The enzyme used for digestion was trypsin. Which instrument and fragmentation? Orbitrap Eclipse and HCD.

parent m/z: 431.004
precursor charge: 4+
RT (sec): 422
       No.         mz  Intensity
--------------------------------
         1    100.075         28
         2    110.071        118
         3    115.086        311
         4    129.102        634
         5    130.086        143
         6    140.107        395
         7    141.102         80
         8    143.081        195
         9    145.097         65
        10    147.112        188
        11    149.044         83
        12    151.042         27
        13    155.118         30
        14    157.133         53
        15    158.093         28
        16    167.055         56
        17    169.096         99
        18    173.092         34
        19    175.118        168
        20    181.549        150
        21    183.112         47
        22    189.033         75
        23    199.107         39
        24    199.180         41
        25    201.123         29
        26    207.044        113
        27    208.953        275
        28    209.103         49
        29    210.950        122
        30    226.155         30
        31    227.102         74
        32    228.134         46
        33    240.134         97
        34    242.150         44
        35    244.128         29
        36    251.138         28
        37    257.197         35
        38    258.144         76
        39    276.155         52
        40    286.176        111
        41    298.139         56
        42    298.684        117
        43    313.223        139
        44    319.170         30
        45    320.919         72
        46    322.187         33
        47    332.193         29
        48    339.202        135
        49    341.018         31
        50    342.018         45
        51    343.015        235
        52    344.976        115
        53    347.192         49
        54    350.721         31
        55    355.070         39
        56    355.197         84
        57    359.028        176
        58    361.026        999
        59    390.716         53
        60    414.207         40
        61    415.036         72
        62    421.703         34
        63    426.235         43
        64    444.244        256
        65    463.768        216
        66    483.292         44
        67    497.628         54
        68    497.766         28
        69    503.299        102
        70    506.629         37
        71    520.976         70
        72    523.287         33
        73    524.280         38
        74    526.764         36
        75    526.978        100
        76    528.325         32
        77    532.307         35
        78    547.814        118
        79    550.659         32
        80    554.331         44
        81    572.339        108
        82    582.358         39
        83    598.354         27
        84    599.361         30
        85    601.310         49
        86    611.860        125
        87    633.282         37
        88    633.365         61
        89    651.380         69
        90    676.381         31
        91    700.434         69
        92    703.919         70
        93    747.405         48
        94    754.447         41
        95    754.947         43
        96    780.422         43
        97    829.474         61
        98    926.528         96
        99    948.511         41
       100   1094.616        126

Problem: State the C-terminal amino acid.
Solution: Lysine, i.e. K.

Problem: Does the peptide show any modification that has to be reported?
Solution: Yes. To be listed: propionylation on K5.

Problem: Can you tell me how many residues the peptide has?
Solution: Number of residues: 16.

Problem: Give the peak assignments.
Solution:
147.112	y(1) +K
276.155	y(2) +E
347.192	y(3) +A
444.244	y(4) +P
572.339	y(5) +K
700.434	y(6) +K
350.721	y(6) 2+
829.474	y(7) +E
926.528	y(8) +P
463.768	y(8) 2+
1094.616	y(10) +PA
547.814	y(10) 2+
611.860	y(11) 2+ +K
703.919	y(12) 2+ +K(+56.03)
754.447	y(13) 2+ +T
503.299	y(13) 3+
526.978	y(14) 3+ +A
550.659	y(15) 3+ +A
143.081	b(2) +AA
242.150	b(7) 3+
129.102	y(1)-H2O
130.086	y(1)-NH3
258.144	y(2)-H2O
426.235	y(4)-H2O
554.331	y(5)-H2O
115.086	a(2)
244.128	internal-AAT
298.139	internal-APE
355.197	internal-PEK
483.292	internal-PEKK
523.287	internal-PAPEK
651.380	internal-PAPEKK
754.947	y(13) 2+ M+1

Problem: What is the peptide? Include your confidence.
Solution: {"AAATK(+56.03)KPAPEKKPAEK": "85%"}

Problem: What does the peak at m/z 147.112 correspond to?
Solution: The ion y(1) accounts for m/z 147.112: the last residue (K), charge 1+.

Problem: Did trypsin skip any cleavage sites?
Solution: 1 missed, following K11.

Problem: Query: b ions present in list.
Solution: b2 and b7.

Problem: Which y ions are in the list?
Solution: y1, y2, y3, y4, y5, y6, y7, y8, y10, y11, y12, y13, y14 and y15.